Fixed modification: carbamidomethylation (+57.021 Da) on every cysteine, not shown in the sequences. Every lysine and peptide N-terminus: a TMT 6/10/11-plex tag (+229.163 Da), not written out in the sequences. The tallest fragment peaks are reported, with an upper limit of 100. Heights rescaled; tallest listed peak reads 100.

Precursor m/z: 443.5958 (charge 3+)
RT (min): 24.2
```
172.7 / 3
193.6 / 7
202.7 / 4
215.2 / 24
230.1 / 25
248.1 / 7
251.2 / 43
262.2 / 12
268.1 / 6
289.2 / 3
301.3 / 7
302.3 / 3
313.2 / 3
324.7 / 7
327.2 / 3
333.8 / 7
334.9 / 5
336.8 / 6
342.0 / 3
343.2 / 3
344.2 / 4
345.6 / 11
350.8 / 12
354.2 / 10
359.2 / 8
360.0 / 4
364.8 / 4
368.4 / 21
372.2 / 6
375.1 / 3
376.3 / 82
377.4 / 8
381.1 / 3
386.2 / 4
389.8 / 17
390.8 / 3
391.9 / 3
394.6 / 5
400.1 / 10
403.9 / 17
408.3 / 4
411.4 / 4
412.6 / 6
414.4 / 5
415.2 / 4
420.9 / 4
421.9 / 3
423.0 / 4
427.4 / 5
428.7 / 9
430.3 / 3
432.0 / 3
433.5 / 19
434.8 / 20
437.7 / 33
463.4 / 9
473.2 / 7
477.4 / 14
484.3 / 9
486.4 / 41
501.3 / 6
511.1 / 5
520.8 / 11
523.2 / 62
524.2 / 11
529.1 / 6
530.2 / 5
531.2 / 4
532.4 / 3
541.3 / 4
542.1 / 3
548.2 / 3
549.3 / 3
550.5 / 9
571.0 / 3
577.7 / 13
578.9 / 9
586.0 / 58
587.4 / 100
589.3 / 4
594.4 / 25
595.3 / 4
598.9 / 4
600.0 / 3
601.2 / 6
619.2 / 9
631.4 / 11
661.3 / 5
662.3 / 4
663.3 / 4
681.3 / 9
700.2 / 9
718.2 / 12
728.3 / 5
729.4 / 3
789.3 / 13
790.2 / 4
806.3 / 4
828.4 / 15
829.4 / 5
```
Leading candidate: RDFSAFK
Probability: 99%
Could also be: -
Modified residues: only the fixed ones
Chemical formula: C56[13C]8H99N13[15N]2O15
Precursor error: +0.1 ppm
Intensity explained: 37%
Cleavages seen: 6 of 6
From protein: Metal transporter CNNM4 (CNNM4, Q6P4Q7)
Protein positions: 530-536
Taxon: Homo sapiens
Measured neutral mass: 1327.766 Da
Peak labels: 251.2 [b2^2]; 262.2 [y2^2]; 368.4 [b4^2]; 376.3 [y1]; 377.4 [y1 13C]; 386.2 [b1]; 403.9 [b5^2]; 437.7 [precursor-H2O^3]; 463.4 [y6-H2O^2]; 477.4 [b6^2]; 484.3 [b2-NH3]; 501.3 [b2]; 523.2 [y2]; 524.2 [y2 13C]; 594.4 [y3]; 595.3 [y3 13C]; 631.4 [b3-NH3]; 681.3 [y4]; 806.3 [b5]; 828.4 [y5]; 829.4 [y5 13C]

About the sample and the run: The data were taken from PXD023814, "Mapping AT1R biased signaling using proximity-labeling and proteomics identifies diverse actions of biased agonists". Organism(s): Homo sapiens. The sample: material: cells (streptavidin-enriched proximity-labeled proteins); genotype: doxycycline-inducible AT1R-APEX overexpression; extract: biotin-streptavidin enrichment; method: TMT multiplexed labeling, Orbitrap. Proteins were cut into peptides with trypsin. Tandem mass spectra were obtained by CID. Fragment m/z values are accurate only to about 0.5.